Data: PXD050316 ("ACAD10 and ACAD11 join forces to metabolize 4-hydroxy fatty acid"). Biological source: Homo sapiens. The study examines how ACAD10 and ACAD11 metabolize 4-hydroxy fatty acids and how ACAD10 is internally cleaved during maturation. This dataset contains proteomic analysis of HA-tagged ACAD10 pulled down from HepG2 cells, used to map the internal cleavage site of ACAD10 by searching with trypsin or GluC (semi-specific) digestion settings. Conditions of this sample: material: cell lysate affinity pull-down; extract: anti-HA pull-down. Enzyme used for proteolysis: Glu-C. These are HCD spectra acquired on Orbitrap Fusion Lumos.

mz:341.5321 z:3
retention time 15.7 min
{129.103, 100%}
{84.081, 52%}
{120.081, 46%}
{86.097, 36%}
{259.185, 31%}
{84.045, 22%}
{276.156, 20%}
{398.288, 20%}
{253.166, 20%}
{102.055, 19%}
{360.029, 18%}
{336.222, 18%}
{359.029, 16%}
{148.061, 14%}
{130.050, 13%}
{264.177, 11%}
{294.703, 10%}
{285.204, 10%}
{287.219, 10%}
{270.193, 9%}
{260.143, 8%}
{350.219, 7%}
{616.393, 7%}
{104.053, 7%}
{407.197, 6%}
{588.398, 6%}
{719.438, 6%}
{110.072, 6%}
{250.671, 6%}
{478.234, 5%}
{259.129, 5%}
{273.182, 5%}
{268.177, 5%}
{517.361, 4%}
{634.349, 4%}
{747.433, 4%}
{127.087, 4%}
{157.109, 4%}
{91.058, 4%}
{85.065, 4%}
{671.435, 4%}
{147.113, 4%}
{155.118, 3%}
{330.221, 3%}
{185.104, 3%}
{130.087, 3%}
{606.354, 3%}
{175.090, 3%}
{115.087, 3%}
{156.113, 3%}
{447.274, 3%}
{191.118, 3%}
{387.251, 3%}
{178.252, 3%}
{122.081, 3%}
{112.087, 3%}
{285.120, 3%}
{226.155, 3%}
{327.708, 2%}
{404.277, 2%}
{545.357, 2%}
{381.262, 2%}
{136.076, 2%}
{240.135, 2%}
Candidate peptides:
1) IRKFAMKE, 0.99
PTMs: none
Chemical formula: C46H79N13O11S
Theoretical neutral mass: 1021.5743 Da
Precursor error: +0.2 ppm
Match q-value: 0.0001
Neutral mass: 1021.574 Da
Annotation: {"84.045": "immonium E-H2O", "84.081": "immonium K-NH3", "86.097": "immonium L/I", "102.055": "immonium E", "104.053": "immonium M", "112.087": "immonium R-NH3", "120.081": "immonium F", "127.087": "b2-NH3^2", "130.050": "y1-H2O", "148.061": "y1", "253.166": "b2-NH3", "259.129": "y2-NH3", "264.177": "b4-H2O^2", "270.193": "b2", "273.182": "b4^2", "276.156": "y2", "381.262": "b3-NH3", "398.288": "b3", "407.197": "y3", "478.234": "y4", "517.361": "a4", "545.357": "b4", "588.398": "a5", "616.393": "b5", "719.438": "a6", "747.433": "b6"}